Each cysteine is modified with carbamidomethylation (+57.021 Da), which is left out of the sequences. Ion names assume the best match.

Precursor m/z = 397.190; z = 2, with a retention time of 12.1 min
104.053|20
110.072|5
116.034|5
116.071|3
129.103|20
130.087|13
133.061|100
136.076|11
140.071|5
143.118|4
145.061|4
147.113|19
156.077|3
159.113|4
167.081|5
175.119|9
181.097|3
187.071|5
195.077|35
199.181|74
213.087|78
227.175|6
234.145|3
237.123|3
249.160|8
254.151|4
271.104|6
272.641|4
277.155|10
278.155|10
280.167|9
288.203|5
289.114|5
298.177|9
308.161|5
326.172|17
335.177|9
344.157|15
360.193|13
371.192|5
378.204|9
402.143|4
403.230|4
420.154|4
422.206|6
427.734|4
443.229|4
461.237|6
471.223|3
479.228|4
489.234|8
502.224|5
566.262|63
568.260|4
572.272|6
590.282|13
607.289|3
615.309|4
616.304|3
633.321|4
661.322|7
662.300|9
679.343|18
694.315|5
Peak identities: {"y1-NH3": 116.03, "y1": 133.06, "immonium Y": 136.08, "y2-NH3": 187.07, "b2-H2O": 195.08, "b2": 213.09, "TLY-H2O internal": 360.19, "TLY internal": 378.20, "b5-H2O": 572.27, "b5": 590.28, "a6": 633.32, "b6": 661.32}
Proposed peptides:
1. DPTLYAN (prob. 0.55)
2. DPLTYAN (prob. 0.15)

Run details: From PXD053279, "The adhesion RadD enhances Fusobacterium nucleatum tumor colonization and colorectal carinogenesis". Sample origin: Homo sapiens. Conditions of this sample: strain: HCT116 (prey membrane proteins); material: streptavidin pull-down eluate; genotype: wild type F. nucleatum bait; treatment: bait: biotinylated F. nucleatum membrane proteins. Proteolytic enzyme: trypsin. Instrument: Q Exactive HF (fragmentation by HCD).